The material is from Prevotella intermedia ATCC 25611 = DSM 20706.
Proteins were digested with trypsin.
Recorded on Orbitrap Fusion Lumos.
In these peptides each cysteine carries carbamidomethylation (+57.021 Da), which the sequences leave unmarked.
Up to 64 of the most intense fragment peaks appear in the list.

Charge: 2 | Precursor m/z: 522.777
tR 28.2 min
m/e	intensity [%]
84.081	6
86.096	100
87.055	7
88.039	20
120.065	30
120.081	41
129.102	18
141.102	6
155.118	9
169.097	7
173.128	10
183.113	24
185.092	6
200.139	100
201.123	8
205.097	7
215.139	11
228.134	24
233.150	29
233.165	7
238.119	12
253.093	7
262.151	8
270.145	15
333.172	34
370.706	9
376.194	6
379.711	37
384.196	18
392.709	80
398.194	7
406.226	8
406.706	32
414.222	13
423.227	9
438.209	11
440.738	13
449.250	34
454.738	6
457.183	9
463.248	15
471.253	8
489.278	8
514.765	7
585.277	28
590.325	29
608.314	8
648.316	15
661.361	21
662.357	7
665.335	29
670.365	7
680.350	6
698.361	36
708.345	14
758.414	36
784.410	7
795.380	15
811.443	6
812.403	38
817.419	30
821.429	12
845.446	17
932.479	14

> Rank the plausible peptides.
NLKDHGFLT
ID confidence: 99%

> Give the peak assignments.
a2: 200.14
immonium L/I: 86.10
immonium F: 120.08
b7: 812.40
b6^2: 333.17
b7^2: 406.71
y7: 817.42
y1: 120.07
b6: 665.34
y2: 233.15
b2: 228.13
immonium D: 88.04
b7-NH3: 795.38
b8^2: 463.25
y2-H2O: 215.14
internal KDHG: 438.21
internal DHGF: 457.18
b4: 471.25
b5: 608.31
b7-NH3^2: 398.19
internal GF: 205.10
a1: 87.06
a7: 784.41
internal DH: 253.09
immonium K-NH3: 84.08
b8-NH3^2: 454.74

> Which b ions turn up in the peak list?
b2, b4, b5, b6, b7 and b8.

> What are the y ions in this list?
y1, y2 and y7.